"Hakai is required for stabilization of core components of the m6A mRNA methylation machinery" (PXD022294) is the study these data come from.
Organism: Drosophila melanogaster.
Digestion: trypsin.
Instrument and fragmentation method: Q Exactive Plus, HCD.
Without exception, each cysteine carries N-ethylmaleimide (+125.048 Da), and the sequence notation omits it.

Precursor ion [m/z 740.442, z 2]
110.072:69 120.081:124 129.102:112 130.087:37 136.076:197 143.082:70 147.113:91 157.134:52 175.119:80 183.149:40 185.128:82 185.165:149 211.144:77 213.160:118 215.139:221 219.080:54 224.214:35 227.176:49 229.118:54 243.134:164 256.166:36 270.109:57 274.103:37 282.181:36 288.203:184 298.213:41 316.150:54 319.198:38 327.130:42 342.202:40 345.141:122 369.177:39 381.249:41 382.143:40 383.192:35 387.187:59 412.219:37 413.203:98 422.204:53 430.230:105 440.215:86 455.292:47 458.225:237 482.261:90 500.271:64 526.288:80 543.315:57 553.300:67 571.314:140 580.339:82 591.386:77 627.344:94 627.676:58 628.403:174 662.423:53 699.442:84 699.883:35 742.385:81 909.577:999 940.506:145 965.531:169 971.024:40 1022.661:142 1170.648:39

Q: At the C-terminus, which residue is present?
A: K, lysine.

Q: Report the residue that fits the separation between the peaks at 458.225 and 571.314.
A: A gap of 113.089 fits leucine or isoleucine (L/I), residue mass 113.084.

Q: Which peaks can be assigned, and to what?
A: 147.113 -> y1 +K, 319.198 -> y3 +AT, 628.403 -> y6 +PLV, 699.442 -> y7 +A, 909.577 -> y9 +PI, 455.292 -> y9^2, 1022.661 -> y10 +L, 143.082 -> b2 +AA, 345.141 -> b4 +SD, 458.225 -> b5 +L, 571.314 -> b6 +L, 129.102 -> y1-18, 130.087 -> y1-17, 327.130 -> b4-18, 440.215 -> b5-18, 553.300 -> b6-18, 430.230 -> a5, 543.315 -> a6, 274.103 -> int ASD, 282.181 -> int PIA, 316.150 -> int SDL, 342.202 -> int DLL, 381.249 -> int APLV, 387.187 -> int ASDL, 591.386 -> int PIAPLV

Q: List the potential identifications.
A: AASDLLPIAPLVATK
Conf.: 99%
Competing matches: none found